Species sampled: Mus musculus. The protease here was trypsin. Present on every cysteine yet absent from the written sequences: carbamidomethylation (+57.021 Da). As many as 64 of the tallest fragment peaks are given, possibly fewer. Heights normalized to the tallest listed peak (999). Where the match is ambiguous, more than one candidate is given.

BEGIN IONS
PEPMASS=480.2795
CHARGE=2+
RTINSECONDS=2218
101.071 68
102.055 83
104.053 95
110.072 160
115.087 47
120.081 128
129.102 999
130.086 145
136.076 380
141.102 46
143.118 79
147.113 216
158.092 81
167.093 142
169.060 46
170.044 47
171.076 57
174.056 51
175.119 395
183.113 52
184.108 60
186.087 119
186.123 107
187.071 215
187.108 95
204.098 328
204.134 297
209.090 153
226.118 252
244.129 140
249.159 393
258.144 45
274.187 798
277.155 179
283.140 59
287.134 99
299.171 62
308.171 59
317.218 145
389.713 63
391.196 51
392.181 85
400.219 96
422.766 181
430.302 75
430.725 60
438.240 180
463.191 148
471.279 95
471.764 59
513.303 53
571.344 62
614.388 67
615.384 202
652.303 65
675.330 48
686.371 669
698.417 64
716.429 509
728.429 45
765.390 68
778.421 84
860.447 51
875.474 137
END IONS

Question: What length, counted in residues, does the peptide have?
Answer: It has 9 residues.

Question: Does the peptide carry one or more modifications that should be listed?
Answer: No modifications to list.

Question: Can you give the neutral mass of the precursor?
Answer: 958.544 Da, from (m/z − 1.00728) × 2.

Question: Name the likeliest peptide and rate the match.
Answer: DKTGQLLGK (0.99)

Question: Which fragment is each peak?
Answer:
immonium Q	101.071
y1-H2O+	129.102
y1-NH3+	130.086
y1+	147.113
y2-H2O+	186.123
y2-NH3+	187.108
y2+	204.134
b2-H2O+	226.118
b2+	244.129
internal TGQ	287.134
internal GQL	299.171
y3+	317.218
internal TGQL	400.219
y8++	422.766
y4+	430.302
precursor-H2O++	471.279
precursor-NH3++	471.764
y6+	615.384
y7-H2O+	698.417
y7+	716.429

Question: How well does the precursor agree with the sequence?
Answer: Calculation gives m/z 480.2796, hence an error of -0.3 ppm.

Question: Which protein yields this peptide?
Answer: Cell surface glycoprotein MUC18 (Mcam, Q8R2Y2), residues 382 to 390.

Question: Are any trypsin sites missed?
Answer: 1 in total, after K2.